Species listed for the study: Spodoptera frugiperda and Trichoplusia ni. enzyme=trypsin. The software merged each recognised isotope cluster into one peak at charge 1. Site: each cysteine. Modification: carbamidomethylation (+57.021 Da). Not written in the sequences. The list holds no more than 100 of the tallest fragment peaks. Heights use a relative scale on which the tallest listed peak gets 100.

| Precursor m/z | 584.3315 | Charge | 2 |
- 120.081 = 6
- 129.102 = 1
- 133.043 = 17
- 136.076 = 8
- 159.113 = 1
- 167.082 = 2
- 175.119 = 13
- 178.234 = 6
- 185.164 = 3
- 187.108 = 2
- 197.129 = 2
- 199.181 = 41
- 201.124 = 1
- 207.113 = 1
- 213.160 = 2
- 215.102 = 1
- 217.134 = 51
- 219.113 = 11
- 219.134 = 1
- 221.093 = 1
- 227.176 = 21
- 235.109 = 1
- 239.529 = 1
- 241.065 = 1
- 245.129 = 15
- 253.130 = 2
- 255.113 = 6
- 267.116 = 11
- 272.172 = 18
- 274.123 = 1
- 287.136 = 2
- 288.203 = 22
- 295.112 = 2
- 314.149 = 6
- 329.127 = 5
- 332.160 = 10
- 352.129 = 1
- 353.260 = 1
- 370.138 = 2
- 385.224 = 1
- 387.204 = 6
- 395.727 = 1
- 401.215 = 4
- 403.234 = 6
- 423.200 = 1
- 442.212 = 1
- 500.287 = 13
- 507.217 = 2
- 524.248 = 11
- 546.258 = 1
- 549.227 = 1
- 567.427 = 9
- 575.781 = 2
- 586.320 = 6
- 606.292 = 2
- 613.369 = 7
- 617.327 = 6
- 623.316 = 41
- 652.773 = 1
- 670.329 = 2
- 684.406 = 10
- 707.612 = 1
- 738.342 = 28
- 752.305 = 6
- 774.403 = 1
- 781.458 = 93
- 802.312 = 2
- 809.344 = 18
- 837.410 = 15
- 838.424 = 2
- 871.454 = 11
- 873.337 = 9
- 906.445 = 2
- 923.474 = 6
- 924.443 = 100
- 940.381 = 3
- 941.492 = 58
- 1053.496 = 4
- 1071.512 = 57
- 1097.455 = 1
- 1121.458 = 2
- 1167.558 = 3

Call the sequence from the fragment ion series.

With a charge of 2+, the precursor at m/z 584.3315 amounts to 1166.648 Da as a neutral molecule.

Here is the y series, read from the C-terminus and starting from water plus a proton (19.018):
y1 175.119: +156.101 = R
y2 272.172: +97.053 = P
y3 401.215: +129.043 = E
y4 500.287: +99.072 = V
y5 613.369: +113.082 = L/I
y6 684.406: +71.037 = A
y7 781.458: +97.052 = P
y8 941.492: +160.034 = C(+57.02)
The whole peptide (MH+) lies 226.16 above the last y ion, matching maybe L/I + L/I

Stepping through the b ions from the N-terminus, beginning from a proton (1.007):
b2 227.176: +226.169 = maybe L/I + L/I
b3 387.204: +160.028 = C(+57.02)

That gives [gap 226.169]CPALVEPR; these steps do not settle the rest. Leu and Ile weigh the same, so both are written L.

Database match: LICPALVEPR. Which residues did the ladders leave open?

226.169: LI, 226.168 by calculation
The peptide's calculated mass is 1166.648 Da.

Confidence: 0.99
Peak annotations: 133.043 immonium C(cam), 175.119 y1, 185.164 internal-LV-CO, 199.181 a2, 213.160 internal-LV, 227.176 b2, 272.172 y2, 274.123 internal-IC, 329.127 internal-CPA, 387.204 b3, 401.215 y3, 442.212 internal-ICPA, 500.287 y4, 613.369 y5, 684.406 y6, 781.458 y7, 923.474 y8-H2O, 941.492 y8